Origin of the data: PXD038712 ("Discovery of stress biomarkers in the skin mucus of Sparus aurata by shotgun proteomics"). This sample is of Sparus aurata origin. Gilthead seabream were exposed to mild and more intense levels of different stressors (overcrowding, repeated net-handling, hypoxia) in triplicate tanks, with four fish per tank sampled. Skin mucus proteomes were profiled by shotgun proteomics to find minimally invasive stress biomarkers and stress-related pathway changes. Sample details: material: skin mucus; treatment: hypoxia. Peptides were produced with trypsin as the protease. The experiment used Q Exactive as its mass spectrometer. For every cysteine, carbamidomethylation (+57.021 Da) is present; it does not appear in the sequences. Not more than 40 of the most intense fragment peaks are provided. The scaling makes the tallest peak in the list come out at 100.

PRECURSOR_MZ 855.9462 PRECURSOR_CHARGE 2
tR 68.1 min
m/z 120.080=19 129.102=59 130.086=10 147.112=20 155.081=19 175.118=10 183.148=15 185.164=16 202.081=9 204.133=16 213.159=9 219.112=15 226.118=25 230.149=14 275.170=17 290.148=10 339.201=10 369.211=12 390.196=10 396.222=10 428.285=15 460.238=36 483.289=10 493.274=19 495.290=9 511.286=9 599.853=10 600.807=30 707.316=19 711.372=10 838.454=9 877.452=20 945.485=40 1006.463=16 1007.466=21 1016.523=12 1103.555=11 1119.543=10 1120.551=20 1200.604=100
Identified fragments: y1 147.112, y4 460.238, y9 945.485, y10 1016.523, y11 1103.555, y12 1200.604, y12^2+ 600.807, b6 511.286, y1-H2O 129.102, y1-NH3 130.086, b2-H2O 155.081, b3-H2O 226.118, b6-H2O 493.274, b13-H2O 1120.551, a6 483.289, int AGPL 339.201, int LPSA 369.211
Sequence: ATAGPLPSAPTSSLPSEK [0.90]
Mods: none | Precursor error: -3.3 ppm | Cleavages seen: 6 of 17 | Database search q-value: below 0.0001 | Protein match: Microtubule-associated protein futsch-like (LOC115570066, A0A671YP83) | Protein positions: 2103-2120 | Protein's organism: Sparus aurata | Order taken from the database: A1-L6, P10-L14, P15-E17